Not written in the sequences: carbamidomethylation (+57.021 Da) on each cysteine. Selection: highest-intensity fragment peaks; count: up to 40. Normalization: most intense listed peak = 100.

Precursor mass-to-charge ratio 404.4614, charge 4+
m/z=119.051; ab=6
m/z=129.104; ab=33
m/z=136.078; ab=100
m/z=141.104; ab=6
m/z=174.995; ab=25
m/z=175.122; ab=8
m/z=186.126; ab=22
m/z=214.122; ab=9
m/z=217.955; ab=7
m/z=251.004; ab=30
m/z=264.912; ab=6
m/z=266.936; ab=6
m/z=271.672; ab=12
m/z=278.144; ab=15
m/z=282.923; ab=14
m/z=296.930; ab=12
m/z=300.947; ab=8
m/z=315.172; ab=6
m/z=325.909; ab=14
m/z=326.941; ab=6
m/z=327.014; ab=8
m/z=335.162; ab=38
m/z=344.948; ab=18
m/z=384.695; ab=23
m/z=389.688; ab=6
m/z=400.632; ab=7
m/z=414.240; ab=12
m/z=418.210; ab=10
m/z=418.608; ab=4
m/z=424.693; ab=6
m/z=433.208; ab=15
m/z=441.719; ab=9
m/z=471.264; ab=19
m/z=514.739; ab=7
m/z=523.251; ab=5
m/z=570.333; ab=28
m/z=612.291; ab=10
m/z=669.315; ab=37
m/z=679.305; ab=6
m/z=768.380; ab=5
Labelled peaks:
175.122,y1
418.210,y3
612.291,y5
669.315,y6
335.162,y6^2+
768.380,y7
384.695,y7^2+
441.719,y8^2+
523.251,y9^2+
471.264,b5
570.333,b6
433.208,y8-NH3^2+
514.739,y9-NH3^2+
129.104,a2
186.126,int. KG
214.122,int. NV
315.172,int. KGE
414.240,int. VKGE
136.078,immonium Y
Leading candidate: GVKGEVYNVGGHNER (near certain, 99%)
Mods: none
Chemical formula: C68H107N23O23
Monoisotopic mass: 1613.7910 Da
Mass error: +15.7 ppm
Share of listed intensity explained: 64%
Bond coverage: 8 of 14
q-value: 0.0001
Source protein: dTDP-glucose 4,6-dehydratase (rfbB, A0A4R9CNZ2)
Protein positions: 233-247
Organism: Carnobacterium divergens
Precursor neutral mass: 1613.816 Da

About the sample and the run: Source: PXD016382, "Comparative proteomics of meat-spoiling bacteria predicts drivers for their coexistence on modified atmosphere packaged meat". Recorded for this sample: material: bacterial cells; medium: meat simulation medium; time: exponential growth phase. Digestion enzyme: trypsin. Note that the data were acquired on Q Exactive HF-X with HCD fragmentation.